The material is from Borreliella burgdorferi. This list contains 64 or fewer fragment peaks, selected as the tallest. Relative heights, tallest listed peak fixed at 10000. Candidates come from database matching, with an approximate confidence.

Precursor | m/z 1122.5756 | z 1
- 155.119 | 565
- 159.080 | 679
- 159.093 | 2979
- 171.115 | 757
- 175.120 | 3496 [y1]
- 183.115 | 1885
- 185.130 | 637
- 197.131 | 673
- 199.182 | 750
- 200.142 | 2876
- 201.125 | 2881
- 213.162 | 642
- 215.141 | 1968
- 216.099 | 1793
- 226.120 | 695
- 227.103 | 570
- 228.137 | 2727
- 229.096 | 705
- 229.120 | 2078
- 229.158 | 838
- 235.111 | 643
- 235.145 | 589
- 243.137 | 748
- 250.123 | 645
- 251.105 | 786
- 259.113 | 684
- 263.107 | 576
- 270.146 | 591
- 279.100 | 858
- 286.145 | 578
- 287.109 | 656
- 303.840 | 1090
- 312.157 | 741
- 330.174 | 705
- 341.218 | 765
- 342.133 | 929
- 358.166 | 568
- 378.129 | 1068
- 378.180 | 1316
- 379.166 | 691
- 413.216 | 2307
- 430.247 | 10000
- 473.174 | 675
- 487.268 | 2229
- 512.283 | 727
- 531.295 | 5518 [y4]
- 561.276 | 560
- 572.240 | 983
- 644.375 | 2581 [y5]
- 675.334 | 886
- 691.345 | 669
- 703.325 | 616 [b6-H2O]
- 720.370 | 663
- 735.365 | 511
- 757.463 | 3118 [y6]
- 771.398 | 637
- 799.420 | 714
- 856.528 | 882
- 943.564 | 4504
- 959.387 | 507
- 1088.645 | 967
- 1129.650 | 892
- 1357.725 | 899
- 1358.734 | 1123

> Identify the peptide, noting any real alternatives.
LT[Phospho]ALLQ[Deamidated]NLR [good] / LT[Phospho]ALLQN[Deamidated]LR [speculative]
Same sequence; the site is what is uncertain.

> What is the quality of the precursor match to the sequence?
Expected m/z 1122.5919; deviation -14.5 ppm.